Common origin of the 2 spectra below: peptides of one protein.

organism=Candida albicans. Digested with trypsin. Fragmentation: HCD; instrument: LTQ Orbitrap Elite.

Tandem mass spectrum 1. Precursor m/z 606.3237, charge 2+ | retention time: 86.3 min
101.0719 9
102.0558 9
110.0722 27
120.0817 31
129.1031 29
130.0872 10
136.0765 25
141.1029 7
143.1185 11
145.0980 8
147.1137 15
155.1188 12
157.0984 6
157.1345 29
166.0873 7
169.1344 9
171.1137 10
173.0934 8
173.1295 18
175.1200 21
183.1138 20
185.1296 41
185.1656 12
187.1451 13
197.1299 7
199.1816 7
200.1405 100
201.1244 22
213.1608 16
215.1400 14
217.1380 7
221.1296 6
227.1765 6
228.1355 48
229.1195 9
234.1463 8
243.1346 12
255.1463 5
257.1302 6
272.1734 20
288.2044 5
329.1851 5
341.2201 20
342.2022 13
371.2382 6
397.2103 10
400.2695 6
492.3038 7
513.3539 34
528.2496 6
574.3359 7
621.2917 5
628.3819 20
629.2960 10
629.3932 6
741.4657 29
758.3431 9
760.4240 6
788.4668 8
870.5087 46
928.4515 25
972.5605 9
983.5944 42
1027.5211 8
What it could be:
* LAVGLETMYSK (very high)
Identified fragments:
147.1137  y1 +K
234.1463  y2 +S
397.2103  y3 +Y
528.2496  y4 +M
629.2960  y5 +T
758.3431  y6 +E
928.4515  y8 +GL
1027.5211  y9 +V
185.1296  b2 +LA
341.2201  b4 +VG
129.1031  y1-H2O
130.0872  y1-NH3
157.1345  a2
102.0558  imm E
136.0765  imm Y
Apparently also in the isolation window: NLLELDLKPR (2+), giving y1 175.1200, b2 228.1355, y2 272.1734, y3 400.2695, y4 513.3539, y5 628.3819, y6 741.4657, y7 870.5087, y8 983.5944

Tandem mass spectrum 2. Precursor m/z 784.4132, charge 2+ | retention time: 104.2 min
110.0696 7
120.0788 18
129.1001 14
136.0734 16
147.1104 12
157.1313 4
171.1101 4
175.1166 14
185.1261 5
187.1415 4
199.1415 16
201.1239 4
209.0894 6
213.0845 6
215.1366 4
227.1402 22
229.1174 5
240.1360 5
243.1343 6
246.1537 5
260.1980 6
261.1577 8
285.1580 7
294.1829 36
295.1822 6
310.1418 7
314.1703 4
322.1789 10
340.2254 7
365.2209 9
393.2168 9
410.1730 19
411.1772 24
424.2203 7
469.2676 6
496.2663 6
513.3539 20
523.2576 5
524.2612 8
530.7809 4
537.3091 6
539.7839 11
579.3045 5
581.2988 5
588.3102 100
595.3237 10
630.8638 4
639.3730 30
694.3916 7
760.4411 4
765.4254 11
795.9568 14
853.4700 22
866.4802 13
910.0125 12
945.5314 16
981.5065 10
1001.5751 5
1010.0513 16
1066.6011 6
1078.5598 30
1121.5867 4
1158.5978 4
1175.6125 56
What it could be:
* [Gln->pyro-Glu]-QPLAPPDTAVSYVAR (very high)
Identified fragments:
246.1537  y2 +AR
595.3237  y5 +SYV
694.3916  y6 +V
765.4254  y7 +A
866.4802  y8 +T
981.5065  y9 +D
1078.5598  y10 +P
539.7839  y10++
1175.6125  y11 +P
588.3102  y11++
322.1789  b3 +[Gln->pyro-Glu]-QPL
393.2168  b4 +A
530.7809  y10-H2O++
1158.5978  y11-NH3
579.3045  y11-H2O++
294.1829  a3
365.2209  a4
310.1418  int PPD
581.2988  int PPDTAV
Apparently also in the isolation window: LGNYENVEILYNK (2+), giving y2 261.1577, b3 285.1580, y3 424.2203, y4 537.3091, y9 1121.5867

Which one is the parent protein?
Translocase of outer membrane 40 kDa subunit (TOM40, Q5AH14).

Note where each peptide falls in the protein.
LAVGLETMYSK (213-223), QPLAPPDTAVSYVAR (224-238).

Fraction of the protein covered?
The peptides include 26 of the 390 residues of the protein (7%).